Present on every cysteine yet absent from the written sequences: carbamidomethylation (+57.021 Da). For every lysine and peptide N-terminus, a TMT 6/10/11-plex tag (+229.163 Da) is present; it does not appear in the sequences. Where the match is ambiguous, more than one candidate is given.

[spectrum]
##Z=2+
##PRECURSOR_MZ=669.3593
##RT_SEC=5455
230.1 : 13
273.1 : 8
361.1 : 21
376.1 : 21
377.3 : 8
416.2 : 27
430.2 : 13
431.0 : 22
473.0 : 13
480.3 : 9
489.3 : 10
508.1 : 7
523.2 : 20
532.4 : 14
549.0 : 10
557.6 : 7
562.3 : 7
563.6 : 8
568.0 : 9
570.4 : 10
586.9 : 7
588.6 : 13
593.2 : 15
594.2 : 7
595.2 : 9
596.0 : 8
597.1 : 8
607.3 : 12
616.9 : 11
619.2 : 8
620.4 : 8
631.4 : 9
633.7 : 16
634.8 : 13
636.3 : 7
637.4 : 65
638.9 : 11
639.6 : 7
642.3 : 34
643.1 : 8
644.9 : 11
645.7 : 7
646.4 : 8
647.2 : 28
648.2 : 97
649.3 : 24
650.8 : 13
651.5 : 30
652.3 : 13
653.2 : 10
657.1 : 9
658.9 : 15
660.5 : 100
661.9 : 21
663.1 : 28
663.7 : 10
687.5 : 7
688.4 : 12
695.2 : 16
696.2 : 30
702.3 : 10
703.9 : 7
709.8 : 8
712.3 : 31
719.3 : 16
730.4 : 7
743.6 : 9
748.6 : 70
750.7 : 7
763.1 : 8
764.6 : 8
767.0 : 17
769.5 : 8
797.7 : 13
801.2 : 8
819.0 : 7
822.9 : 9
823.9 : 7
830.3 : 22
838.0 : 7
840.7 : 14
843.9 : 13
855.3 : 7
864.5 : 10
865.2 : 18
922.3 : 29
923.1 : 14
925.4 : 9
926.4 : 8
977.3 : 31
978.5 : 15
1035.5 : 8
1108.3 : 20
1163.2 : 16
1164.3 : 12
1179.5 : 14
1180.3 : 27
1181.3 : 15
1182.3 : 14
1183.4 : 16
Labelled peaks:
y4 2+: 273.1
b1: 361.1
y3: 416.2
y8 2+: 489.3
b2: 508.1
b3: 595.2
y5: 642.3
y5 isotope: 643.1
p-H2O 2+: 660.5
b4: 696.2
y7: 830.3
b6: 922.3
y8: 977.3
y8 isotope: 978.5
b7: 1035.5
Plausible peptides: {"MFSTPELQR": 0.99}
PTMs: only the fixed ones; Formula: C56[13C]4H97N14[15N]O17S; Share of listed intensity explained: 22%; Bond coverage: 7 of 8; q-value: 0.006

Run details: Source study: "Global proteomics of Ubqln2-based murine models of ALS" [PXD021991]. Species listed for the study: Homo sapiens and Mus musculus. Sample conditions: material: hippocampus; tmt channels: Ubqln2 knockout and wild type littermates mixed; method: TMT10-plex SPS-MS3, Orbitrap Fusion; fraction: 11. Cleavage enzyme: trypsin. Fragmentation used: CID. Fragment masses are of low resolution, good to about 0.5 m/z.